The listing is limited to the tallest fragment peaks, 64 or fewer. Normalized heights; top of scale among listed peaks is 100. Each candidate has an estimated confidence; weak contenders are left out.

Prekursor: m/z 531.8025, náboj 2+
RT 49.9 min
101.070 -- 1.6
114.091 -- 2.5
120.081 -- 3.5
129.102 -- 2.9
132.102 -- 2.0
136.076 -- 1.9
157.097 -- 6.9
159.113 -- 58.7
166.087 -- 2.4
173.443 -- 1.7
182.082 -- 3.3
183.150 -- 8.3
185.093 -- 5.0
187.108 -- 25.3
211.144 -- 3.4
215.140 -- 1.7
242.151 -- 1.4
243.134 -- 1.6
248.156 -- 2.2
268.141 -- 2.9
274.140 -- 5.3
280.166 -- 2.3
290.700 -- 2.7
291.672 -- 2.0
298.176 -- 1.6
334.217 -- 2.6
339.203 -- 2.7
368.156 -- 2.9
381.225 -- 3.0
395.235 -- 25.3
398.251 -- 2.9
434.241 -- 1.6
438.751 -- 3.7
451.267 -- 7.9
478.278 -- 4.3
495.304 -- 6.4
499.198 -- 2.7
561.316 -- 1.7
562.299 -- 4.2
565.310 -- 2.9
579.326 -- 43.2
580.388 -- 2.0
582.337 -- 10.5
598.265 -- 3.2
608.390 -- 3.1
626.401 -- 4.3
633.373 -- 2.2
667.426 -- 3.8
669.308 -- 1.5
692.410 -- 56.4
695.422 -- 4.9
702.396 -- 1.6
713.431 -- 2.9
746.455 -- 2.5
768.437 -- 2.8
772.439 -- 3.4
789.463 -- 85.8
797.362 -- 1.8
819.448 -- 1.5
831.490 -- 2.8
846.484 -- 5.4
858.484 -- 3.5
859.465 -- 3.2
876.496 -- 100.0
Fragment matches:
182.082	y1
451.267	y3
579.326	y4
692.410	y5
789.463	y6
395.235	y6++
876.496	y7
438.751	y7++
187.108	b2
274.140	b3
768.437	b7
434.241	y3-NH3
561.316	y4-H2O
562.299	y4-NH3
772.439	y6-NH3
858.484	y7-H2O
859.465	y7-NH3
159.113	a2
157.097	internal-SP-CO
183.150	internal-PL-CO
185.093	internal-SP
211.144	internal-PL
242.151	internal-LQ
280.166	internal-SPL-H2O
298.176	internal-SPL
339.203	internal-PLQ
398.251	internal-LQR
495.304	internal-PLQR
608.390	internal-PLQRI
101.070	imm Q
136.076	imm Y
Leading candidate: SVSPLQRIY
Probability correct: 99%
Also possible: none found
Modifications: none; Chemical formula: C48H79N13O14; Calculated monoisotopic mass: 1061.5869 Da; Precursor mass error: +3.3 ppm; Bond coverage: 7 of 8; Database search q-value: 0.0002; Protein: Zinc finger protein 766 (ZNF766, Q5HY98); Protein positions: 145-153; Precursor neutral mass: 1061.590 Da

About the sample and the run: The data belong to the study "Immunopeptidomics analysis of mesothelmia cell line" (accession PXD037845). In terms of species, the sample is from Homo sapiens. Sample preparation did not include digestion with a protease. Acquisition was done on Orbitrap Fusion.